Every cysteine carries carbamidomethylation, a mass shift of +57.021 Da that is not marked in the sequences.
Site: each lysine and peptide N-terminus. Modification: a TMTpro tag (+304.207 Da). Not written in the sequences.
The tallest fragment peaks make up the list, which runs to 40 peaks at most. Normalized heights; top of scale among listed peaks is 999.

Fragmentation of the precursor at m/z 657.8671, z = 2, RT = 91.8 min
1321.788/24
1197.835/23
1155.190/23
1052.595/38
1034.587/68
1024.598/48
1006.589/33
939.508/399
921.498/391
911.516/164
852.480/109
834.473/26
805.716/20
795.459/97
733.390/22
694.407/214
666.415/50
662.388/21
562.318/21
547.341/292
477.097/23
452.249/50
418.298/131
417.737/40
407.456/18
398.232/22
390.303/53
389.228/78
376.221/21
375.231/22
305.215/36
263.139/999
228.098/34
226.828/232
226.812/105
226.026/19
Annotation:
263.14: y2
376.22: y3
418.30: b1
547.34: b2
694.41: b3
795.46: b4
852.48: b5
939.51: b6
1052.60: b7
834.47: b5-H2O
921.50: b6-H2O
1034.59: b7-H2O
390.30: a1
666.42: a3
911.52: a6
1024.60: a7
305.22: intact tag
ID: LEFTGSLPF
ID confidence: 0.99
Formula: C57[13C]7H96N10[15N]2O17
Calculated mass: 1313.7192 Da
Explained intensity: 79%
Bond coverage: 7 of 8
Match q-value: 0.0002
Protein match: Porin domain-containing protein (Bd3157, Q6MIJ8)
Organism: Bdellovibrio bacteriovorus

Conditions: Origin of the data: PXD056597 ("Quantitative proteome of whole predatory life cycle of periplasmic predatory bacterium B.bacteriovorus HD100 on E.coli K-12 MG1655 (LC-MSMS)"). The sample is from Bdellovibrio bacteriovorus HD100. Sample conditions: strain: HD100 and K-12 MG1655; material: cell pellet; genotype: wild type; medium: Ca/HEPES buffer. The digest was prepared with trypsin. Instrument | Orbitrap Fusion Lumos.